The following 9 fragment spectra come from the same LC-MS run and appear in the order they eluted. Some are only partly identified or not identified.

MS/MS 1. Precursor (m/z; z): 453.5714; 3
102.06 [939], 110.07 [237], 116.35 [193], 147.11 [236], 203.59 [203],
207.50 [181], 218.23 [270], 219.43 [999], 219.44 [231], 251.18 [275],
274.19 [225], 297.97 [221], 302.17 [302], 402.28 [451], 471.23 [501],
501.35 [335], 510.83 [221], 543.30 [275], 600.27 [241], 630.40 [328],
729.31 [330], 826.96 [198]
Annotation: y1 (147.11), y3 (402.28), y4 (501.35), y4²⁺ (251.18), y5 (630.40), b3 (471.23), b4 (600.27), b5 (729.31), imm(E) (102.06)
Interpretation: [+57.0215]-RQEEEEVVRK, 0.70

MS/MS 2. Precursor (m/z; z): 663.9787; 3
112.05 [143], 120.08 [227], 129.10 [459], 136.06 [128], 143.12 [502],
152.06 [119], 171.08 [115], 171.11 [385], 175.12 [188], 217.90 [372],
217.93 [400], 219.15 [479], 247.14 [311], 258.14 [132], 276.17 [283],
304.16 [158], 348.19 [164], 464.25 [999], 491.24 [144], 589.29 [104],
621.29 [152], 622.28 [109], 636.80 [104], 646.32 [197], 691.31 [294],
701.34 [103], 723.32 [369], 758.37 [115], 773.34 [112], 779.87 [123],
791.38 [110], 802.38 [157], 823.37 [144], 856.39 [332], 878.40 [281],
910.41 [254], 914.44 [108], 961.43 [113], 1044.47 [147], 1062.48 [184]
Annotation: y1 (175.12), y2 (304.16), y11²⁺ (621.29), y13²⁺ (723.32), y14²⁺ (779.87), y15²⁺ (823.37), y17²⁺ (910.41), b2 (171.11), b3 (258.14), y11-CH4SO²⁺ (589.29), y13-CH4SO²⁺ (691.31), y15-CH4SO²⁺ (791.38), y17-CH4SO²⁺ (878.40), a2 (143.12)
Interpretation: VASSSLGM[+15.9949]GPQHAM[+15.9949]QTAER, 0.40

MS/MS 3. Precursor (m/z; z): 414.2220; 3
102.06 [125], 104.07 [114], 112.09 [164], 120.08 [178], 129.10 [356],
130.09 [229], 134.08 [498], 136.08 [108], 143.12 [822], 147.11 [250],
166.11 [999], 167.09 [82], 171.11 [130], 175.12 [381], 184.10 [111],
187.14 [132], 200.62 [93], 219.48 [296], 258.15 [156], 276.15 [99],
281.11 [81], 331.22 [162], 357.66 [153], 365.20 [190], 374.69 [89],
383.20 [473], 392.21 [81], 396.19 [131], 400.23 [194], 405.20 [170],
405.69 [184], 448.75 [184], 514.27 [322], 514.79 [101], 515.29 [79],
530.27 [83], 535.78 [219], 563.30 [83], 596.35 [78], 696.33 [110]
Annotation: y1 (147.11), y2 (276.15), y7²⁺ (448.75), y9²⁺ (535.78), b2 (171.11), b3 (258.15), y1-H2O (129.10), y1-NH3 (130.09), a2 (143.12), imm(E) (102.06)
Interpretation: GLSSH[+57.0215]VEVVEK, 0.55; GLSSHVE[+57.0215]VVEK, 0.15

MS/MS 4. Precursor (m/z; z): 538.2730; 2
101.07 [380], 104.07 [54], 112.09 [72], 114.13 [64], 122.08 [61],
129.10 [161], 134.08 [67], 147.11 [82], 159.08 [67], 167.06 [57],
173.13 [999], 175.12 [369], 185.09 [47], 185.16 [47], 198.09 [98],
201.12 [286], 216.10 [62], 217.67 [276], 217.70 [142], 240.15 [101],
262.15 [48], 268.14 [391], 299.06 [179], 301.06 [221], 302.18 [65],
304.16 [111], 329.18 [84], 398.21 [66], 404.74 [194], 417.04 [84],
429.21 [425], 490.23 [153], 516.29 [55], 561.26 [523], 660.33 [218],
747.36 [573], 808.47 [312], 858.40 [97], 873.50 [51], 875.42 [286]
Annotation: y1 (175.12), y2 (304.16), y3 (490.23), y4 (561.26), y5 (660.33), y6 (747.36), y7 (875.42), b2 (201.12), b3 (329.18), y7-NH3 (858.40), y7-H2O²⁺ (429.21), b4-H2O (398.21), a2 (173.13), internal QS-H2O (198.09), internal QS (216.10), imm(Q) (101.07), imm(R-NH3) (112.09)
Interpretation: SLQSVAE[+57.0215]ER, 0.70

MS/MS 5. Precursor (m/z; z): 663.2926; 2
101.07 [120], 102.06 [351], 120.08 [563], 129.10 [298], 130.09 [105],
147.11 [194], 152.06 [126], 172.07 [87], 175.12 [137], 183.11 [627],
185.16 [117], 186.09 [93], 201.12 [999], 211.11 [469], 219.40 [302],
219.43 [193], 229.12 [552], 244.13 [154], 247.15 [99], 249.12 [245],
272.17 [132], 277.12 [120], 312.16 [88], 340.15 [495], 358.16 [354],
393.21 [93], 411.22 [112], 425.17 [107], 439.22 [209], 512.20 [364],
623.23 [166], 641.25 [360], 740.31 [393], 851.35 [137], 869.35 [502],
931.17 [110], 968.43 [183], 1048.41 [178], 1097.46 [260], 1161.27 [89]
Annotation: y1 (147.11), y3 (425.17), y4 (512.20), y5 (641.25), y6 (740.31), y7 (869.35), y8 (968.43), y9 (1097.46), b2 (229.12), b3 (358.16), y1-H2O (129.10), y1-NH3 (130.09), y2-H2O (244.13), y5-H2O (623.23), y7-H2O (851.35), b2-H2O (211.11), b3-H2O (340.15), b4-H2O (439.22), a1 (102.06), a2 (201.12)
Interpretation: EVEVEVESM[+31.9898]DK, 0.90
PTMs: dioxidation on M9; Elemental formula: C53H88N12O25S; Precursor error: +0.2 ppm

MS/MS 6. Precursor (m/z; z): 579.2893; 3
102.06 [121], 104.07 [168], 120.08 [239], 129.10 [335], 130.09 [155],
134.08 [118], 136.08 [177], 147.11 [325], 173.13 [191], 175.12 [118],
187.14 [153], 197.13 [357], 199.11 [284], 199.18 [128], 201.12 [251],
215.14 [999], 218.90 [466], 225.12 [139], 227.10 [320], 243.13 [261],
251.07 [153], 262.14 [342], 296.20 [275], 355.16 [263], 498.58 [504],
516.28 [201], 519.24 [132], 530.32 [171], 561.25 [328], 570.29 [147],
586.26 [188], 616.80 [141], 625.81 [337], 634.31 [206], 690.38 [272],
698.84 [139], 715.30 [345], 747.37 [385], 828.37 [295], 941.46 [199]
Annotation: y1 (147.11), y2 (262.14), y9²⁺ (570.29), y10²⁺ (634.31), y11²⁺ (698.84), y12²⁺ (747.37), y12³⁺ (498.58), b2 (243.13), b10²⁺ (616.80), y1-H2O (129.10), y1-NH3 (130.09), y10-NH3²⁺ (625.81), b2-H2O (225.12), a1 (102.06), a2 (215.14), internal PEQ (355.16)
Interpretation: ELPEQLQEH[+57.0215]AIEDK, 0.55; ELPEQLQE[+57.0215]HAIEDK, 0.10; ELPEQLQEHAIE[+57.0215]DK, 0.10

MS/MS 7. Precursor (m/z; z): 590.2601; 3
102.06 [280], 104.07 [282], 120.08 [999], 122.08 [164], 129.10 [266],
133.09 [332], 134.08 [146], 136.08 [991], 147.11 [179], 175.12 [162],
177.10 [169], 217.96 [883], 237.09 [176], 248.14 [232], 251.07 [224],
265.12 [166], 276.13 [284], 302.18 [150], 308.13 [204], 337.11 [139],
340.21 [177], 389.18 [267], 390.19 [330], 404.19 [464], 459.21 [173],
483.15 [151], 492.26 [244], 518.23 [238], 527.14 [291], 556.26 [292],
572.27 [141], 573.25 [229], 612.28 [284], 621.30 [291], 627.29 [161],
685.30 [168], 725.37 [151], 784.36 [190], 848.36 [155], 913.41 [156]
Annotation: y1 (175.12), y4 (556.26), y5 (685.30), y6 (848.36), b2 (276.13), b3 (404.19), y4-CH4SO (492.26), y5-CH4SO (621.30), y6-CH4SO (784.36), y7-CH4SO (913.41), b6-H2O (627.29), a1 (177.10), a2 (248.14), internal PGSF (389.18), imm(E) (102.06), imm(F) (120.08), imm(Y) (136.08)
Interpretation: [+57.0215]-FAQPGSFEYEYAM[+15.9949]R, 0.40

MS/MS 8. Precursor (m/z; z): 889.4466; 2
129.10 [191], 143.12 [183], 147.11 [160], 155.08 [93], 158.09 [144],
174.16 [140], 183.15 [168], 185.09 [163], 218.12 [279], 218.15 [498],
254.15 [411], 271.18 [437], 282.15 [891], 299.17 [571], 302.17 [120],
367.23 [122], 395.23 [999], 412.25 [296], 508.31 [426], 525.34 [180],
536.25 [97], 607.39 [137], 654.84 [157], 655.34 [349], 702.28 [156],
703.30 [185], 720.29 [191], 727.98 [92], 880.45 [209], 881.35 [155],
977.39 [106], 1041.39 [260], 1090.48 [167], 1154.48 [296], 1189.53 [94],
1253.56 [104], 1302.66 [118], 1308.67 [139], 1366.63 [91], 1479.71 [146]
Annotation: -
Interpretation: not identified

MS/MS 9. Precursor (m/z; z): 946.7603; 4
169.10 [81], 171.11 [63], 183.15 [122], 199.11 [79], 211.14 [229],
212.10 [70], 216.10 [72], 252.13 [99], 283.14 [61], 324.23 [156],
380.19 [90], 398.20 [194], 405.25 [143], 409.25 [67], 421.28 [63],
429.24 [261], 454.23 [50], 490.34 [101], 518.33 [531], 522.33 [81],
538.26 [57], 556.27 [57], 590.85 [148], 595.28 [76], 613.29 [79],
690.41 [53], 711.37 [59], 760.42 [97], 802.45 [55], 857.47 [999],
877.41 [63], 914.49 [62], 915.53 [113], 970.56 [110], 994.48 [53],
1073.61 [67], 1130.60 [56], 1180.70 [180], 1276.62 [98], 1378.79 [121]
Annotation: y8 (760.42), y9 (857.47), y9²⁺ (429.24), y10 (970.56), y12 (1180.70), y12²⁺ (590.85), y14 (1378.79), y17²⁺ (802.45), b2 (216.10), b6 (613.29), b6-H2O (595.28), internal PA (169.10), internal PT-CO (171.11), internal PL-CO (183.15), internal PT (199.11), internal PL (211.14), internal GGP (212.10), internal GGPA (283.14), internal PLL (324.23), internal PATQ (398.20), internal PPPL (405.25), internal PTPL (409.25), internal PPLL (421.28), internal PPSAT (454.23), internal PPPLL (518.33), internal PTPLL (522.33)
Interpretation: [+57.0215]-ASPATQPPPLLPPSATGPDATVGGPAPTPLLPPSATASVK, 0.35

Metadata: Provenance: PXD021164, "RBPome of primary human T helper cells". The sample material stems from Homo sapiens. Recorded for this sample: material: induced regulatory CD4+ T cells; treatment: UV crosslinking; extract: oligo-dT RNA interactome capture eluate, RNase treated. Proteins were subjected to digestion with trypsin. Spectra were acquired by HCD fragmentation; the instrument was Q Exactive HF.